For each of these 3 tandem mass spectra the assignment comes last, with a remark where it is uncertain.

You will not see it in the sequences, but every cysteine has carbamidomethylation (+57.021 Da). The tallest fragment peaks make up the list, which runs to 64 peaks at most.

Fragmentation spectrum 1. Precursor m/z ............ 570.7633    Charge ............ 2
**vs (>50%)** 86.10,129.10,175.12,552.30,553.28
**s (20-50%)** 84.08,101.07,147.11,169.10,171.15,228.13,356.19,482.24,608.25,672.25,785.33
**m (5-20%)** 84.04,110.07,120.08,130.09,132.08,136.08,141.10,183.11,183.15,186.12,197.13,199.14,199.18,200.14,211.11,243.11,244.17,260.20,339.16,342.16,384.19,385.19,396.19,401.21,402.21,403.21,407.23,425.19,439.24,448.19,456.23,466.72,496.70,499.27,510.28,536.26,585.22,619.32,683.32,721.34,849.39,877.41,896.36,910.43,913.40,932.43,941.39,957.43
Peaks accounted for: [(84.04, "Q-NH3 immonium"), (84.08, "K-NH3 immonium"), (86.10, "L/I immonium"), (101.07, "Q immonium"), (129.10, "y1-H2O"), (130.09, "y1-NH3"), (147.11, "y1"), (200.14, "a2"), (211.11, "b2-NH3"), (228.13, "b2"), (339.16, "b3-NH3"), (356.19, "b3"), (425.19, "y3"), (448.19, "y7-H2O^2"), (585.22, "y4"), (608.25, "y5-CH4SO"), (672.25, "y5"), (721.34, "y6-CH4SO"), (785.33, "y6"), (849.39, "y7-CH4SO"), (896.36, "y7-NH3"), (913.40, "y7")]
Proposed sequence: INQISCMM(ox)K
Confidence: 0.55
Lower-ranked matches: INQISCM(ox)MK, 0.45
Positional isomers that this scan does not fully resolve.

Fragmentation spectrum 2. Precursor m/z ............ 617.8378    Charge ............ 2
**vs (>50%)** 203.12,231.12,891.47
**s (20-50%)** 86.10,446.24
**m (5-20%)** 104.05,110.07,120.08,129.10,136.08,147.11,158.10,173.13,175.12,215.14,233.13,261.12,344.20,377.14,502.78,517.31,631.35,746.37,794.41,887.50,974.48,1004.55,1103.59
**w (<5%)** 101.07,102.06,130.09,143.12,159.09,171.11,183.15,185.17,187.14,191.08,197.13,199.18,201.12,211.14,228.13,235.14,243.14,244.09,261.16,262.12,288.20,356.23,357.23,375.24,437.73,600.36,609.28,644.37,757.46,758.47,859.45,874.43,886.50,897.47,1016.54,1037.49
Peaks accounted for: [(86.10, "L/I immonium"), (101.07, "Q immonium"), (104.05, "M immonium"), (136.08, "Y immonium"), (175.12, "y1"), (183.15, "internal LP-CO"), (203.12, "a2"), (211.14, "internal LP"), (231.12, "b2"), (233.13, "internal PY-CO"), (261.12, "internal PY"), (288.20, "y2"), (344.20, "b3"), (437.73, "y7-NH3^2"), (446.24, "y7^2"), (502.78, "y8^2"), (517.31, "y4"), (631.35, "y5"), (794.41, "y6"), (891.47, "y7"), (1004.55, "y8")]
Proposed sequence: MVLPYNTQIR
Confidence: 0.90
Lower-ranked matches: nothing close
Modified residues: none; Formula: C55H91N15O15S; Precursor mass error: +5.7 ppm
Probable co-eluting peptide: FNDIEEAIER/2 at m/z 618.30, with b2 262.12, b3 377.14, y6 746.37, y7 859.45, y8 974.48

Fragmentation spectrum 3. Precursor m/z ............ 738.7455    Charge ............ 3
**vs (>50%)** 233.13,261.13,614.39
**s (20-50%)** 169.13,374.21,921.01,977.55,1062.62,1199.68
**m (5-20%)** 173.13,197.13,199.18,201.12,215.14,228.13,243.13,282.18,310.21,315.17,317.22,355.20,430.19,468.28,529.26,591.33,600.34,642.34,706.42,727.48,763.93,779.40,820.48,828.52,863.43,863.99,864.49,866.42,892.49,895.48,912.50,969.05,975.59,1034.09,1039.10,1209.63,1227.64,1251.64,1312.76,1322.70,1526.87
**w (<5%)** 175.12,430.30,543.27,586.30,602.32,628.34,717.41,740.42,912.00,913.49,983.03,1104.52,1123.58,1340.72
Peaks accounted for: [(173.13, "internal SL-CO"), (197.13, "b2-CH4SO"), (201.12, "internal SL"), (215.14, "internal TI"), (228.13, "internal IN"), (233.13, "a2"), (261.13, "b2"), (310.21, "b3-CH4SO"), (315.17, "internal INS"), (317.22, "y3"), (355.20, "internal PSLG"), (374.21, "b3"), (430.19, "internal NSLD"), (430.30, "y4"), (468.28, "internal PSLGI"), (591.33, "y11-H2O^2"), (600.34, "y11^2"), (614.39, "y6"), (706.42, "y13^2"), (727.48, "y7"), (763.93, "y14^2"), (820.48, "y15^2"), (828.52, "y8"), (863.99, "y16^2"), (864.49, "y16^2+i"), (912.00, "y17-H2O^2"), (912.50, "y17-NH3^2"), (921.01, "y17^2"), (969.05, "y18-NH3^2"), (975.59, "y9"), (977.55, "y18^2"), (1034.09, "y19^2"), (1062.62, "y10"), (1199.68, "y11"), (1312.76, "y12"), (1322.70, "b12-CH4SO"), (1526.87, "y14")]
Proposed sequence: M(ox)LINSLDVIHSFTIPSLGIK
Confidence: 0.99
Lower-ranked matches: nothing close
Modified residues: oxidation on M1; Formula: C101H168N24O29S; Precursor mass error: +0.8 ppm

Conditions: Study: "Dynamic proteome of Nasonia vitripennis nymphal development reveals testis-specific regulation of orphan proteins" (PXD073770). Sample species: Nasonia vitripennis. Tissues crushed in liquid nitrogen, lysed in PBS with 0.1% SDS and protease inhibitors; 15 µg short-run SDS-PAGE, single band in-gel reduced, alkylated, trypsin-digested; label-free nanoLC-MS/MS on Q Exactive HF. Peptides were produced with trypsin as the protease. Measured on Q Exactive HF.